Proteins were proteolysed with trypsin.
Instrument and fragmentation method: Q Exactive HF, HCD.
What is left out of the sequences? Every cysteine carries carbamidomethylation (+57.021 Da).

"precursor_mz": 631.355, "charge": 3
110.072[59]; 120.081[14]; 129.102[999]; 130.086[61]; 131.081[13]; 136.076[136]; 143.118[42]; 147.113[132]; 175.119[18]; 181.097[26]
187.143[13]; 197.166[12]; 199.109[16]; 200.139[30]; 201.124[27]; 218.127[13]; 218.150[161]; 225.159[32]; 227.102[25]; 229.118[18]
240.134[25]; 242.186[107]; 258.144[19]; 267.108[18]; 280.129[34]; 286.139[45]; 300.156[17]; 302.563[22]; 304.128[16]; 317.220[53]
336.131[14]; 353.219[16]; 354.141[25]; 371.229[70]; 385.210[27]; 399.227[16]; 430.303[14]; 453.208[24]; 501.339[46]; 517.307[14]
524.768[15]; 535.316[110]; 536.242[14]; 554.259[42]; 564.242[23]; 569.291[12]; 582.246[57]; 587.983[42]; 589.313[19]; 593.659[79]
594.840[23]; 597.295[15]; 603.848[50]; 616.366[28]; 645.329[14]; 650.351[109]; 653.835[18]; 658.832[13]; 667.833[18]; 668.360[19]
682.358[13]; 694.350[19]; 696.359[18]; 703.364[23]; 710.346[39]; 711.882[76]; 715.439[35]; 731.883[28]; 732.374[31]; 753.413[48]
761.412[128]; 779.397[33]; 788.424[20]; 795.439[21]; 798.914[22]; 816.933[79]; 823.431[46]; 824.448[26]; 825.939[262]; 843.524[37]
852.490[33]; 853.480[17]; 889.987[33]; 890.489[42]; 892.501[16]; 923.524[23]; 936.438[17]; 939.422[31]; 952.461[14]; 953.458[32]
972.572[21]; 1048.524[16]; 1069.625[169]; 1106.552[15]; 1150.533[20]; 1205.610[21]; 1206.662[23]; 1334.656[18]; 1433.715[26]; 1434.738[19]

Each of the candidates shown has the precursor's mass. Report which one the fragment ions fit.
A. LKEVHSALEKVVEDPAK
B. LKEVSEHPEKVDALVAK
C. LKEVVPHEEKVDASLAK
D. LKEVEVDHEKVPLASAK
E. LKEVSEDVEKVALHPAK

Option B.

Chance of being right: 0.99
Matched peaks:
129.102: y1-H2O
825.939: y15^2
1069.625: y10
218.150: y2
147.113: y1
761.412: y14^2
535.316: y10^2
242.186: b2
593.659: y16^3
816.933: y15-H2O^2
711.882: y13^2
371.229: b3
130.086: y1-NH3
110.072: imm(H)
317.220: y3
603.848: y11^2
501.339: y5
823.431: b7
286.139: internal VDA
890.489: y16^2+i
843.524: y8
715.439: y7
889.987: y16^2
225.159: b2-NH3
200.139: y2-H2O
616.366: y6
731.883: b13^2
201.124: y2-NH3
240.134: internal KE-H2O
354.141: internal SEH
227.102: internal PE
453.208: internal VSEH
703.364: y13-NH3^2
594.840: y11-H2O^2
972.572: y9
795.439: a7
788.424: b14^2
258.144: internal KE
668.360: y12^2
589.313: b10^2
267.108: internal EH
229.118: internal EV
696.359: b12^2
300.156: internal DAL
199.109: internal PE-CO
353.219: b3-H2O
336.131: internal SEH-H2O
430.303: y4
569.291: internal PEKVD